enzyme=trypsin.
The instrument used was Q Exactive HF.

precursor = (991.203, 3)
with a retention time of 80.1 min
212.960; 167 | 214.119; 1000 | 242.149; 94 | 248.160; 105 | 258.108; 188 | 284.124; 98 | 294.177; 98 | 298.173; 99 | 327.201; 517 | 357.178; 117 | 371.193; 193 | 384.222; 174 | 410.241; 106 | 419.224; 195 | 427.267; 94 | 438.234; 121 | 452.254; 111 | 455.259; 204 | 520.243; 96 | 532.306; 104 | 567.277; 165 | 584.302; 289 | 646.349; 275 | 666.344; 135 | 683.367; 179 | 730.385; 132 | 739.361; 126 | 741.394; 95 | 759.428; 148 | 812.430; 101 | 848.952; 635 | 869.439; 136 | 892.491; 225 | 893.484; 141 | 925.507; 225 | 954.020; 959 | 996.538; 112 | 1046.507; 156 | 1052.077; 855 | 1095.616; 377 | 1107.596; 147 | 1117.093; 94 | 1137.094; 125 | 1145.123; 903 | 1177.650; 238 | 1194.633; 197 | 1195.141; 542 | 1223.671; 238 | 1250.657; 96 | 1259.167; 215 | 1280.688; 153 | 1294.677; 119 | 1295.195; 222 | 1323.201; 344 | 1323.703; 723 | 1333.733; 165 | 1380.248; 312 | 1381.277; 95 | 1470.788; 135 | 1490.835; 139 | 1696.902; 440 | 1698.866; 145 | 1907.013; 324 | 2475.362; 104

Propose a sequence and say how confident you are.
NVLGAEVGEPVPLPEHGVSVVFVNLGNTK
Estimated confidence: 0.99

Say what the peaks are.
  214.12 b(2)
  242.15 int LGA
  248.16 y(2)
  258.11 int GAE
  284.12 int GEP
  327.20 b(3)
  357.18 int GAEV
  371.19 int LGAE
  384.22 b(4)
  419.22 y(4)
  427.27 a(5)
  438.23 b(5)-NH3
  455.26 b(5)
  532.31 y(5)
  567.28 b(6)-NH3
  584.30 b(6)
  646.35 y(6)
  666.34 b(7)-NH3
  683.37 b(7)
  848.95 y(16) 2+
  869.44 b(9)
  892.49 y(8)
  954.02 y(18) 2+
  1052.08 y(20) 2+
  1107.60 y(21)-H2O 2+
  1145.12 y(22) 2+
  1177.65 y(11)
  1194.63 y(23) 2+
  1195.14 y(23) 2+ iso1
  1250.66 y(24)-NH3 2+
  1259.17 y(24) 2+
  1294.68 y(25) 2+
  1323.20 y(26) 2+
  1323.70 y(26) 2+ iso1
  1333.73 y(13)
  1470.79 y(14)
  1696.90 y(16)
  1907.01 y(18)